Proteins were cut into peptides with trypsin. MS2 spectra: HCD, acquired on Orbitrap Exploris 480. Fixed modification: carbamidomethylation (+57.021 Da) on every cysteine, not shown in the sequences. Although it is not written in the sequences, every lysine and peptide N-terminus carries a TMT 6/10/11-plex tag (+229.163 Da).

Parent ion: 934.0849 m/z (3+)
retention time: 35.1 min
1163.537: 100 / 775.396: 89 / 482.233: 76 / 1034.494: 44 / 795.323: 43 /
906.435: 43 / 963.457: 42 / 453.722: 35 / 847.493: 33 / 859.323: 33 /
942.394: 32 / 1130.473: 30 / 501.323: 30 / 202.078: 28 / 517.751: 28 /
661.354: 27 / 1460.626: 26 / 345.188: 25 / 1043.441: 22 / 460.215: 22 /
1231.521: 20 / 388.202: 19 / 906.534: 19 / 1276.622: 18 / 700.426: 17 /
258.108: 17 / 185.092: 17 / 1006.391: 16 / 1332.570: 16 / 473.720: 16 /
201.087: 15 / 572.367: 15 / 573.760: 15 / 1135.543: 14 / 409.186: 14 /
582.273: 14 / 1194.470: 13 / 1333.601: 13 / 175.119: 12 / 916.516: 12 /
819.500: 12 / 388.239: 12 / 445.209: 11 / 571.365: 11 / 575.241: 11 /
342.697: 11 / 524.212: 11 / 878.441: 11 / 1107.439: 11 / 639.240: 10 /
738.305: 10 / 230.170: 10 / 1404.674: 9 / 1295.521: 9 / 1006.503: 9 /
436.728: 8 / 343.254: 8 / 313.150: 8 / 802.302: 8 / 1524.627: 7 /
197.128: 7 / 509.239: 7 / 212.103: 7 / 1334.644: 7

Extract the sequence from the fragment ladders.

A neutral mass of 2799.233 Da follows from the precursor at m/z 934.0849 with charge 3+.

Series: y; read from: C-terminus; start: water plus a proton (19.018):
y1 175.119: +156.101 = R
y3 409.186: +234.067 = a gap that could be M(+15.99) + S
y4 524.212: +115.026 = D
y5 639.240: +115.028 = D
y6 802.302: +163.062 = Y
y7 859.323: +57.021 = G
y8 1006.391: +147.068 = F
y9 1107.439: +101.048 = T
y10 1194.470: +87.031 = S
y11 1295.521: +101.051 = T
y? 1524.627: +229.106 = a gap that could be Q + T
MH+ exceeds the last y ion by 1275.61, corresponding to a stretch of undetermined residues

b series, read from the N-terminus, starting from a proton (1.007):
b2 388.239: +387.232 = a gap that could be A + S, or G + T, after taking off the terminal +229.16
b3 501.323: +113.084 = L/I
b4 661.354: +160.031 = C(+57.02)
b5 775.396: +114.042 = N
b6 906.435: +131.039 = M
b7 963.457: +57.022 = G
b8 1034.494: +71.037 = A
b9 1163.537: +129.043 = E
b10 1276.622: +113.085 = L/I
b? 1404.674: +128.052 = a gap that could be Q, or A + G

Joining the ladders at b 1404.674 and y 1295.521: 101.05 = T

Reading, N- to C-terminus: <387.232>LCNMGAEL<128.052>TTSTFGYDD<234.067>R (unresolved stretches are given as masses). Read L as L or I.

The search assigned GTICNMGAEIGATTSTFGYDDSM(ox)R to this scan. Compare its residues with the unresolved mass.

- (tmt)-GT: calculated 387.232, observed 387.232
- GA: calculated 128.059, observed 128.052
- SM(ox): calculated 234.067, observed 234.067
The whole peptide comes to 2799.235 Da, against 2799.233 measured.

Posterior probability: 99%
Fragment ions: b9 = 1163.537 | b5 = 775.396 | b8 = 1034.494 | y7-CH4SO = 795.323 | b6 = 906.435 | b7 = 963.457 | y7 = 859.323 | y8-CH4SO = 942.394 | y10-CH4SO = 1130.473 | b3 = 501.323 | b4 = 661.354 | y14-CH4SO = 1460.626 | y3-CH4SO = 345.188 | y9-CH4SO = 1043.441 | y4-CH4SO = 460.215 | y11-CH4SO = 1231.521 | b10 = 1276.622 | internal GAE = 258.108 | y8 = 1006.391 | y12-CH4SO = 1332.570 | internal AE = 201.087 | a9 = 1135.543 | y3 = 409.186 | y10 = 1194.470 | y1 = 175.119 | b2 = 388.239 | y5-CH4SO = 575.241 | y4 = 524.212 | a6 = 878.441 | y9 = 1107.439 | y5 = 639.240 | y6-CH4SO = 738.305 | whole tag = 230.170 | b12 = 1404.674 | y11 = 1295.521 | a8 = 1006.503 | y6 = 802.302 | y14 = 1524.627